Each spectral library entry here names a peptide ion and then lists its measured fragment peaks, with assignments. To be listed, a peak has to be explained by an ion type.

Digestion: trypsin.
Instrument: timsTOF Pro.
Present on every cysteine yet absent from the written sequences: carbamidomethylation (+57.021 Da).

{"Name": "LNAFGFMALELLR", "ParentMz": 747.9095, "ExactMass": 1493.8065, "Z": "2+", "data": [[643.4056, 9, "y5"], [714.4495, 26, "y6"], [845.4850, 32, "y7"], [948.4702, 6, "b9-NH3"], [992.5500, 19, "y8"], [1049.5756, 100, "y9"], [1196.6465, 33, "y10"], [1267.6823, 13, "y11"]]}
Confidence: 99%

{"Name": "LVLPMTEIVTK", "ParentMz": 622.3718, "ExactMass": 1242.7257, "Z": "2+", "data": [[229.1001, 2, "int(PM)"], [248.1599, 3, "y2"], [326.2422, 2, "b3"], [347.2298, 2, "y3"], [362.1392, 4, "int(MTE)"], [443.2496, 3, "int(TEIV)"], [459.1876, 24, "int(PMTE)"], [460.3121, 4, "y4"], [507.2834, 2, "y9-H2O++"], [516.2923, 6, "y9++"], [572.2727, 29, "int(PMTEI)"], [589.3569, 8, "y5"], [671.3401, 11, "int(PMTEIV)"], [672.3964, 2, "y6-H2O"], [690.4025, 28, "y6"], [821.4406, 30, "y7"], [900.4872, 7, "y8-H2O"], [918.4947, 100, "y8"], [1031.5770, 6, "y9"]]}
Confidence: 99%